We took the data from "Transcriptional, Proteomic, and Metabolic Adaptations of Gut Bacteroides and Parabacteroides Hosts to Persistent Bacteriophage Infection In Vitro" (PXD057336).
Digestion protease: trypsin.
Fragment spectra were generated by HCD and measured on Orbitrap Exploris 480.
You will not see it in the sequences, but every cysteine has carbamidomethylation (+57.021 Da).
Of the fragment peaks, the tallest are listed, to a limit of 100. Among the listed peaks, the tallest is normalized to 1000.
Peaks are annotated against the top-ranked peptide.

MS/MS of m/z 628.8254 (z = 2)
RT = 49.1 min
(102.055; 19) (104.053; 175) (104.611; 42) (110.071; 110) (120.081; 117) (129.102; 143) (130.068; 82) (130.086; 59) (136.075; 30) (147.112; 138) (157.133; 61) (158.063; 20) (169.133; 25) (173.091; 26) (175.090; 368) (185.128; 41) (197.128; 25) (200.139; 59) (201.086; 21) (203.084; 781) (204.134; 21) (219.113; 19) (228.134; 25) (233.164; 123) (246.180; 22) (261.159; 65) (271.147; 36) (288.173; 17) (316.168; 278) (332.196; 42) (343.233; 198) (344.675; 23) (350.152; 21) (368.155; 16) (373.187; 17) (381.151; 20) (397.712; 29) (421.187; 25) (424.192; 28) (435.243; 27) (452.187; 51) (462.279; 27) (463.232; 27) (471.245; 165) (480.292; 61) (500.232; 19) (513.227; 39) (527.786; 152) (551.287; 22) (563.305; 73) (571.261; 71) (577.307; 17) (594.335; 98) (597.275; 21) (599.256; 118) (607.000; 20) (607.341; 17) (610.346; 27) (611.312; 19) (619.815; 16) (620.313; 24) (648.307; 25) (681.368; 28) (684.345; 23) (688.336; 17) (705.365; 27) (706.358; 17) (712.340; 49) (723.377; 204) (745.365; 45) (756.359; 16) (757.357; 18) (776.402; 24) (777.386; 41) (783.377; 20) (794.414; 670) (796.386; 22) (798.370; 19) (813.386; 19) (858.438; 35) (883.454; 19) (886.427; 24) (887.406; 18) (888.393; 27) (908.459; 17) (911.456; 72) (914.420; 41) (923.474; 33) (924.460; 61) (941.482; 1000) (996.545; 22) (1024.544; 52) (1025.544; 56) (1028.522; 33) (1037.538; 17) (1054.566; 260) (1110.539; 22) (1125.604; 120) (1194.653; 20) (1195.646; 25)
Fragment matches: y1 +K (147.112), y2 +V (246.180), y3 +P (343.233), y4 +H (480.292), y5 +N (594.335), y6 +E (723.377), y7 +A (794.414), y7^2 (397.712), y8 +F (941.482), y8^2 (471.245), y9 +I (1054.566), y9^2 (527.786), y10 +A (1125.604), y10^2 (563.305), b2 +MA (203.084), b3 +I (316.168), b4 +F (463.232), b8 (914.420), b10 +PV (1110.539), y1-18 (129.102), y1-17 (130.086), y4-18 (462.279), y5-17 (577.307), y6-18 (705.365), y7-18 (776.402), y7-17 (777.386), y8-18 (923.474), y8-17 (924.460), y9-17 (1037.538), a2 (175.090), a3 (288.173), a4 (435.243), a8 (886.427), precursor-18^2 (619.815), precursor-17^2 (620.313), int AI-28 (157.133), int PV-28 (169.133), int AI (185.128), int PV (197.128), int FA (219.113), int IF-28 (233.164), int IF (261.159), int AIF (332.196), int ENH (381.151), int AENH (452.187), immonium E (102.055), immonium M (104.053), immonium H (110.071), immonium F (120.081)
Proposed peptide: MAIFAENHPVK
Probability correct: 0.99
Error: -1.7 ppm | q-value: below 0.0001
Probably co-isolated: AENERPTLIIGHTVM(+15.99)GK, 3+, precursor 628.00. Ions: b2 (201.086), y2 (204.134), y5 (551.287), y7 (745.365), b7 (798.370), b8 (911.456), b9 (1024.544), b11 (1194.653)